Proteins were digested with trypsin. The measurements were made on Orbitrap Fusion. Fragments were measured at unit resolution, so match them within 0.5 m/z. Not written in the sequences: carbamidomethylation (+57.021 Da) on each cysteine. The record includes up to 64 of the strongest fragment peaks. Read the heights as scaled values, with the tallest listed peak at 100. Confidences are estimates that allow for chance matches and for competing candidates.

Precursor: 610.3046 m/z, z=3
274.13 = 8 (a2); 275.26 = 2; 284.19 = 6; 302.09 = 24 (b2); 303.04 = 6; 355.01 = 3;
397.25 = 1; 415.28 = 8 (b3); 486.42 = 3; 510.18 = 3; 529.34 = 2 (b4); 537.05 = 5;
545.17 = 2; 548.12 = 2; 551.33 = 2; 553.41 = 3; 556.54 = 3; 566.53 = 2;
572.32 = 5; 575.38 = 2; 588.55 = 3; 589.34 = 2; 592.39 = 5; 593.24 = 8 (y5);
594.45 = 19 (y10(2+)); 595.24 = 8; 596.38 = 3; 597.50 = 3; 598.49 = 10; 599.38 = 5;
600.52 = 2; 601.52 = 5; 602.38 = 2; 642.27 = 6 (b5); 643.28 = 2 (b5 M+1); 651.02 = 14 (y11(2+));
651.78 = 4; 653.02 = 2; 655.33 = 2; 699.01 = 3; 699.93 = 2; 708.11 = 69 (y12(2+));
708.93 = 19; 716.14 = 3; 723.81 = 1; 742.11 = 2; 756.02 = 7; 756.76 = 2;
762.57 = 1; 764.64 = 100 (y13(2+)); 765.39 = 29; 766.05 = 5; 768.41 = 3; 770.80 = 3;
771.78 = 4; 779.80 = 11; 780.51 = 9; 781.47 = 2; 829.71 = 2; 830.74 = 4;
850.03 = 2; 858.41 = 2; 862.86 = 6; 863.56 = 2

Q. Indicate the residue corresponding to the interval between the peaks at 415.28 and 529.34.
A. A residue mass of 114.04, that of asparagine (N), matches the observed gap of 114.06.

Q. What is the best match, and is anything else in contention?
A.
1. DWINLDTLQHAFEAR (secure)

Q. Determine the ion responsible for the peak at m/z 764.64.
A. m/z 764.64 represents y13(2+), namely the last 13 residues (INLDTLQHAFEAR), charge 2+.

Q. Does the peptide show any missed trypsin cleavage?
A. It has none.

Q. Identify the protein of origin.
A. Acyl-coenzyme A oxidase (KP509_03G028100, A0A8T2V624), residues 475 to 489.

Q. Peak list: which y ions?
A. y5, y10, y11, y12 and y13.